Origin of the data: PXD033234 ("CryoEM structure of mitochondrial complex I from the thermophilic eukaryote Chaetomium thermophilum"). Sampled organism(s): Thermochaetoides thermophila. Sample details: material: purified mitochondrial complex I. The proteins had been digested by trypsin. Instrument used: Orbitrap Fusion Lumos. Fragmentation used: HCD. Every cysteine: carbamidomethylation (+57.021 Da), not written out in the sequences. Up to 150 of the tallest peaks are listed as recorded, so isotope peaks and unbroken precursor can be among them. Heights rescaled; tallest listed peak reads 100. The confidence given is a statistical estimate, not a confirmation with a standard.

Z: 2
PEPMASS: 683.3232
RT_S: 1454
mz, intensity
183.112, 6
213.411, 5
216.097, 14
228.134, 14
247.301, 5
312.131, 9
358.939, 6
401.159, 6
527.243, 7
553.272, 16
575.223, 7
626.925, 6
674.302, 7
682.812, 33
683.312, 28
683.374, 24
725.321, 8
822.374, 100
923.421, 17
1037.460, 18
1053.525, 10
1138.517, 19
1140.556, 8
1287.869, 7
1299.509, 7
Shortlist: {"INTNTPGDSQYR": "high"}
Monoisotopic mass: 1364.6321 Da; Precursor mass error: -0.2 ppm; Precursor neutral mass: 1364.632 Da; Order taken from the database: I1-N2, G7-D8, S9-R12
Interpreted peaks: 822.374: y7; 1138.517: y10; 1037.460: y9; 923.421: y8; 553.272: y4; 228.134: b2; 216.097: internal NT; 725.321: y6; 527.243: b5-NH3